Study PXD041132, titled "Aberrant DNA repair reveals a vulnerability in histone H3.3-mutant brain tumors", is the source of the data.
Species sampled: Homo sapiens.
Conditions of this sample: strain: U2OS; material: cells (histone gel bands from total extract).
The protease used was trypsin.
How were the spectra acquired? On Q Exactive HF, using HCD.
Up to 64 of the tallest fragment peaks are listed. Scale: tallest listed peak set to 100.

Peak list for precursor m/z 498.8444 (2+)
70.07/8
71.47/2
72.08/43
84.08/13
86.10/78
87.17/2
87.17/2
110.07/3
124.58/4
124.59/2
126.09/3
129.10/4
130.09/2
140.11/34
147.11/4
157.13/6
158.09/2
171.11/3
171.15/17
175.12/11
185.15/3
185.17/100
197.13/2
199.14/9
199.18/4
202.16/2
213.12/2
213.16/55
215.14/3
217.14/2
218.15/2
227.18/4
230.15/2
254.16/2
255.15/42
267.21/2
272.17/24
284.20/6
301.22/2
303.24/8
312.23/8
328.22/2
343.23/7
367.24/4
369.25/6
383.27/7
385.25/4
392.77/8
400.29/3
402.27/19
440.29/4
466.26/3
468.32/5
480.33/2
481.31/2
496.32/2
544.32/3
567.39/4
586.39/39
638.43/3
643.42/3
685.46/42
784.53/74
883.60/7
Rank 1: LVVVK(prop)K(prop)AK
Estimated confidence: 90%
Mods: propionylation on K5 and propionylation on K6 | Molecular formula: C48H89N11O11 | Precursor error: -0.1 ppm | From protein: Splicing factor YJU2 (YJU2, Q9BW85)
Ion assignments: imm. V (72.08), imm. K-NH3 (84.08), imm. L/I (86.10), y1-H2O (129.10), y1-NH3 (130.09), y1 (147.11), int. VV-CO (171.15), a2 (185.17), int. VV (199.14), b2 (213.16), y2 (218.15), int. VK(prop) (284.20), b3 (312.23), y5++ (343.23), int. K(prop)K(prop) (369.25), int. VVK(prop) (383.27), y6++ (392.77), y3 (402.27), int. K(prop)K(prop)A (440.29), int. VVK(prop)K(prop) (567.39), y4 (586.39), y5 (685.46), y6 (784.53), y7 (883.60)